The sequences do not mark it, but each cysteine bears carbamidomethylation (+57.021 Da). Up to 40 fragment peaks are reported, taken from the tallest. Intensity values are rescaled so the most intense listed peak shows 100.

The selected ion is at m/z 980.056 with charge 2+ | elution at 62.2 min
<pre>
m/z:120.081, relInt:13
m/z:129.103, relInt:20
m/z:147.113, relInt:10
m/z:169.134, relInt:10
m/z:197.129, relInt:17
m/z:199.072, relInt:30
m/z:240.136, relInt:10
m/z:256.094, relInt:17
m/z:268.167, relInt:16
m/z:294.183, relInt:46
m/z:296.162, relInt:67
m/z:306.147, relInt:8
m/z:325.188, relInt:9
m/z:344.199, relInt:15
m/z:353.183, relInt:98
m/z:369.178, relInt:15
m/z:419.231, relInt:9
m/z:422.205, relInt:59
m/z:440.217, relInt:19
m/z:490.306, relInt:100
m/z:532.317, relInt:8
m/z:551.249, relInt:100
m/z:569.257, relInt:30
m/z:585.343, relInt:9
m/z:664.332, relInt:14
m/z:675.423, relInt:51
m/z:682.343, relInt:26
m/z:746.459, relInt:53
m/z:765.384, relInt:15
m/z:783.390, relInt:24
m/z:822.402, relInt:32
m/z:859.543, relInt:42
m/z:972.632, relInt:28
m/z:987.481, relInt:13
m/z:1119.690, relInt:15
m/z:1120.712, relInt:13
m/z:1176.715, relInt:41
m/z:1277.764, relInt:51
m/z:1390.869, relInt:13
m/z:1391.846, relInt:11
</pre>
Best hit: [Gln->pyro-Glu]-QALGSEITGFLLAGKPVFK
Match confidence: 0.99
Modifications: cyclisation to pyroglutamate on the N-terminus; Calculated monoisotopic mass: 1958.0877 Da; Intensity explained: 89%; Cleavages seen: 14 of 18; Residues the ladder does not order: Q1-L3, G14-K15, P16-V17
Peak labels:
<pre>
m/z:120.081, relInt:13, id:imm F
m/z:129.103, relInt:20, id:y1-H2O
m/z:147.113, relInt:10, id:y1
m/z:169.134, relInt:10, id:internal-PV-CO
m/z:197.129, relInt:17, id:internal-PV
m/z:199.072, relInt:30, id:?
m/z:240.136, relInt:10, id:?
m/z:256.094, relInt:17, id:?
m/z:268.167, relInt:16, id:a3
m/z:294.183, relInt:46, id:y2
m/z:296.162, relInt:67, id:b3
m/z:306.147, relInt:8, id:internal-TGF
m/z:325.188, relInt:9, id:a4
m/z:344.199, relInt:15, id:internal-PVF
m/z:353.183, relInt:98, id:b4
m/z:369.178, relInt:15, id:?
m/z:419.231, relInt:9, id:internal-ITGF
m/z:422.205, relInt:59, id:b5-H2O
m/z:440.217, relInt:19, id:b5
m/z:490.306, relInt:100, id:y4
m/z:532.317, relInt:8, id:?
m/z:551.249, relInt:100, id:b6-H2O
m/z:569.257, relInt:30, id:b6
m/z:585.343, relInt:9, id:?
m/z:664.332, relInt:14, id:b7-H2O
m/z:675.423, relInt:51, id:y6
m/z:682.343, relInt:26, id:b7
m/z:746.459, relInt:53, id:y7
m/z:765.384, relInt:15, id:b8-H2O
m/z:783.390, relInt:24, id:b8
m/z:822.402, relInt:32, id:b9-H2O
m/z:859.543, relInt:42, id:y8
m/z:972.632, relInt:28, id:y9
m/z:987.481, relInt:13, id:b10
m/z:1119.690, relInt:15, id:y10
m/z:1120.712, relInt:13, id:?
m/z:1176.715, relInt:41, id:y11
m/z:1277.764, relInt:51, id:y12
m/z:1390.869, relInt:13, id:?
m/z:1391.846, relInt:11, id:?
</pre>

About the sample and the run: Sampled organism(s): Homo sapiens. Spectra were acquired by HCD fragmentation.